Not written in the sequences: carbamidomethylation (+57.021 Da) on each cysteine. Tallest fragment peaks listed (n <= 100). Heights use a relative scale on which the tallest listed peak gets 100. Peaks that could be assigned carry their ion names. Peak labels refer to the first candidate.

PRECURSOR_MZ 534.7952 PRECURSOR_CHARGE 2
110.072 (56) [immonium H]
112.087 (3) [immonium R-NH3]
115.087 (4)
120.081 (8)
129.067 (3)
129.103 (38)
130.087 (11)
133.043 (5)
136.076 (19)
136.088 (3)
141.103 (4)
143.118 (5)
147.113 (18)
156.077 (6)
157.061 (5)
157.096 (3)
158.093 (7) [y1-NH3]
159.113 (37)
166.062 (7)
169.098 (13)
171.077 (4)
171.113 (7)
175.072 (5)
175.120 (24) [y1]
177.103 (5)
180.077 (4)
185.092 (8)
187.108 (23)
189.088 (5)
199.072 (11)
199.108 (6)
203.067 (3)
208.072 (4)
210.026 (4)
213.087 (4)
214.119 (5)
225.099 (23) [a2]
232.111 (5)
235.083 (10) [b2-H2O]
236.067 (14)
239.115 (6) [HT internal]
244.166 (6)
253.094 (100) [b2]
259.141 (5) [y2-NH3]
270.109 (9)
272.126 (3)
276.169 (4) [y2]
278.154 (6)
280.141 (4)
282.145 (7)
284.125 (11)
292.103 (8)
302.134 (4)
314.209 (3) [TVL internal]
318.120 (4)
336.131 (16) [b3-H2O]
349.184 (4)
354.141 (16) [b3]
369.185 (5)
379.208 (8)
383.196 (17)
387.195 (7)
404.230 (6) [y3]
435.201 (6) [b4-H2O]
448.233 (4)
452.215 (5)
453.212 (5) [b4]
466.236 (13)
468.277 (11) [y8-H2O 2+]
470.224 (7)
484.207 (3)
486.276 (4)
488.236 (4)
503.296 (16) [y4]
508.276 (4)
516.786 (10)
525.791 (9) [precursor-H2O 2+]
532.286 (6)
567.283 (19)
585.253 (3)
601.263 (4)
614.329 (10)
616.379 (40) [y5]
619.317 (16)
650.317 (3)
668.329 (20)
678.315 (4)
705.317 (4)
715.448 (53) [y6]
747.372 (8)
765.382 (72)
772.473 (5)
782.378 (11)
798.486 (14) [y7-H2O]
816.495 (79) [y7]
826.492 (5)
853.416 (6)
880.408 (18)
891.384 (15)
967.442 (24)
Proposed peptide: DHTVLVQTR
Confidence: almost certain
Other candidates: none close
Modifications: none; Elemental formula: C45H77N15O15; Monoisotopic mass: 1067.5724 Da; Mass error: +3.3 ppm; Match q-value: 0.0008; Source protein: Fibronectin (FN1, P02751); Observed mass: 1067.576 Da; Cleavage: one end was not made by the enzyme; Residues whose order the peaks leave open: D1-H2

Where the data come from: Taxonomy: Homo sapiens. The study asks how growing human bone marrow mesenchymal stem cells as 3D aggregates under wave motion changes the yield, cargo and function of their extracellular vesicles compared with standard 2D culture. EV protein cargo from 2D and 3D cultures was profiled by proteomics in triplicate, with each sample split into high-pH fractions. Sample conditions: strain: primary bone marrow mesenchymal stem cells; material: extracellular vesicles from conditioned medium; treatment: 3D dynamic aggregate culture; medium: alpha-MEM with 10% EV-depleted fetal bovine serum; extract: PEG precipitation, S-trap digest, high pH reversed-phase fractionation. Proteolytic enzyme: trypsin. Run on Q Exactive HF.